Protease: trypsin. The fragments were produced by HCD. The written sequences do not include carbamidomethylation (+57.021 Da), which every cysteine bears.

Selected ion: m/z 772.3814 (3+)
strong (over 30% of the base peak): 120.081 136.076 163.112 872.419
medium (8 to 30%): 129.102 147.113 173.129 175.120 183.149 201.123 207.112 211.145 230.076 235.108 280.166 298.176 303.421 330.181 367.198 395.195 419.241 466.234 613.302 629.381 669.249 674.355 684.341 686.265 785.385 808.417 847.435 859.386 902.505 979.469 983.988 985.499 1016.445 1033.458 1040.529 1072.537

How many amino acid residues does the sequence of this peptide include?
Residue count: 21.

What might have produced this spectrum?
NDNDNIFLSPLSISTAFAM(ox)TK - secure

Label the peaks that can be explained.
120.081 [imm(F)], 129.102 [y1-H2O], 147.113 [y1], 173.129 [int LS-CO], 183.149 [int PL-CO], 201.123 [int LS], 211.145 [int PL], 230.076 [b2], 280.166 [int LSP-H2O], 298.176 [int LSP], 395.195 [y3], 466.234 [y4], 613.302 [y5], 669.249 [b6-NH3], 684.341 [y6], 686.265 [b6], 785.385 [y7], 808.417 [y8-CH4SO], 872.419 [y8], 985.499 [y9], 1016.445 [b9-NH3], 1033.458 [b9], 1072.537 [y10]

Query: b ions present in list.
b2, b6 and b9.

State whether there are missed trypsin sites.
There are none.

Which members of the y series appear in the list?
y1, y3, y4, y5, y6, y7, y8, y9 and y10.